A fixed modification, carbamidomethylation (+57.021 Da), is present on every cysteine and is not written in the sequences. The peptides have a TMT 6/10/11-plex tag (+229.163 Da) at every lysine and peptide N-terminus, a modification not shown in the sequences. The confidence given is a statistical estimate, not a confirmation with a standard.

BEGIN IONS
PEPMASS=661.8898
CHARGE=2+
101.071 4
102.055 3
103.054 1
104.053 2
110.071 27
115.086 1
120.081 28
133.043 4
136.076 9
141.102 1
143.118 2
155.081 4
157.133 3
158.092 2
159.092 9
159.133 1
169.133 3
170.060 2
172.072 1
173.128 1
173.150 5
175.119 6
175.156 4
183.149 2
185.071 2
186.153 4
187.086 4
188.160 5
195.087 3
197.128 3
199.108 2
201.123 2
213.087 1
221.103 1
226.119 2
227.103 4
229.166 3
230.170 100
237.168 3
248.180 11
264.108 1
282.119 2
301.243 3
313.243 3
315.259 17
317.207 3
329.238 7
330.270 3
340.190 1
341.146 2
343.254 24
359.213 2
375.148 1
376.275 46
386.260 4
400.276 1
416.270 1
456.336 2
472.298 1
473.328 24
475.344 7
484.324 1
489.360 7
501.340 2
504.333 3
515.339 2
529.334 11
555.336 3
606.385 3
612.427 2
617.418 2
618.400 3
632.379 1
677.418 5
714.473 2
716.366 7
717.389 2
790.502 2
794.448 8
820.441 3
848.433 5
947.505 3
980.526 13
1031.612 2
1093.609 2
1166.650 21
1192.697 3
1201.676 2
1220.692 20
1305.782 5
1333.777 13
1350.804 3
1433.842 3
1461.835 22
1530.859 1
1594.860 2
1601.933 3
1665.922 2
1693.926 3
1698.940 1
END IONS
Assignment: IWMGMVK
Reliability: fairly confident
Not ruled out: none
Elemental formula: C56[13C]8H105N11[15N]2O12S2
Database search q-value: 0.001
Protein: Carnitine O-palmitoyltransferase 1, liver isoform (CPT1A, P50416)
Location: 149-155
Protein's organism: Homo sapiens
Neutral mass: 1321.765 Da
Order taken from the database: M3-G4
Marked peaks: y1 +K at 376.28; y2 +V at 475.34; y3 +M at 606.39; y5 +MG at 794.45; y6 +W at 980.53; b1 +I at 343.25; b2 +W at 529.33; b4 +MG at 717.39; b5 +M at 848.43; b6 +V at 947.51; a1 at 315.26; a2 at 501.34; a3 at 632.38; a5 at 820.44; internal WMG at 375.15; imm M at 104.05; imm W at 159.09; tag ion at 230.17

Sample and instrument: This sample is of Homo sapiens origin. The sample: material: esophageal biopsy; multiplexed: Barrett's esophagus, paired adjacent normal and non-Barrett's control biopsies. Proteolytic enzyme: trypsin. What were the spectra measured on? Q Exactive HF-X. Fragment m/z values are singly charged equivalents where a charge could be assigned, and as recorded otherwise.